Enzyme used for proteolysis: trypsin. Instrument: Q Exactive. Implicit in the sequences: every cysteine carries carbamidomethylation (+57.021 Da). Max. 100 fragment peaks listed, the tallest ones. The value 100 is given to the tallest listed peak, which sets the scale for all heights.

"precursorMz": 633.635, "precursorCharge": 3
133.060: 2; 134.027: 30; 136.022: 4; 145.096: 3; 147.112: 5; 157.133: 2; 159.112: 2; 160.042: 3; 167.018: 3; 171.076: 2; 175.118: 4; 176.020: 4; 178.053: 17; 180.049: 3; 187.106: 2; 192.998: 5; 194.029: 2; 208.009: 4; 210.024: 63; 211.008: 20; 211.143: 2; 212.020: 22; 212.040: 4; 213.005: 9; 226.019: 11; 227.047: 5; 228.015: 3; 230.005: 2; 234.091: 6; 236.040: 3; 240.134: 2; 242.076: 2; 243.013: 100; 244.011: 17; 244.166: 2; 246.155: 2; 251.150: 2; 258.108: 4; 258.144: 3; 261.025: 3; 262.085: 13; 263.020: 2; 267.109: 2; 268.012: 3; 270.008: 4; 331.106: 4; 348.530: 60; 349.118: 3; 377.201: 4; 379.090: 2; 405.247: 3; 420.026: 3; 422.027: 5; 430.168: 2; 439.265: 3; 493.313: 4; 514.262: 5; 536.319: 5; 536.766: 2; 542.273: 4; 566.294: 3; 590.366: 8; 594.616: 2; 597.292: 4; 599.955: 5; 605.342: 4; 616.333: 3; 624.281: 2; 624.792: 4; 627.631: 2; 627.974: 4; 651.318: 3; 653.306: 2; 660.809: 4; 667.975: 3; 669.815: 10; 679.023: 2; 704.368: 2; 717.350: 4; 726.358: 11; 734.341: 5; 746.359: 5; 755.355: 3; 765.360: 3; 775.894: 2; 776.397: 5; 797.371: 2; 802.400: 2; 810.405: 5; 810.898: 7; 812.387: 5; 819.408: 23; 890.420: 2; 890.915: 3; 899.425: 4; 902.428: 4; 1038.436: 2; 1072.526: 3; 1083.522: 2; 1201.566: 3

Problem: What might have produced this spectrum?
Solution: TCSVLHEGLHNHHTEK
Reliability: firm

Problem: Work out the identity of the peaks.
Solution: [(147.112, "y1+"), (377.201, "y3+"), (514.262, "y4+"), (651.318, "y5+"), (765.360, "y6+"), (902.428, "y7+"), (1072.526, "y9+"), (536.766, "y9++"), (1201.566, "y10+"), (669.815, "y11++"), (726.358, "y12++"), (775.894, "y13++"), (819.408, "y14++"), (899.425, "y15++"), (599.955, "y15+++"), (262.085, "b2+"), (349.118, "b3+"), (624.792, "b11++"), (258.144, "y2-H2O+"), (660.809, "y11-H2O++"), (717.350, "y12-H2O++"), (810.405, "y14-H2O++"), (810.898, "y14-NH3++"), (890.420, "y15-H2O++"), (890.915, "y15-NH3++"), (331.106, "b3-H2O+"), (234.091, "a2+"), (627.631, "prec-H2O+++")]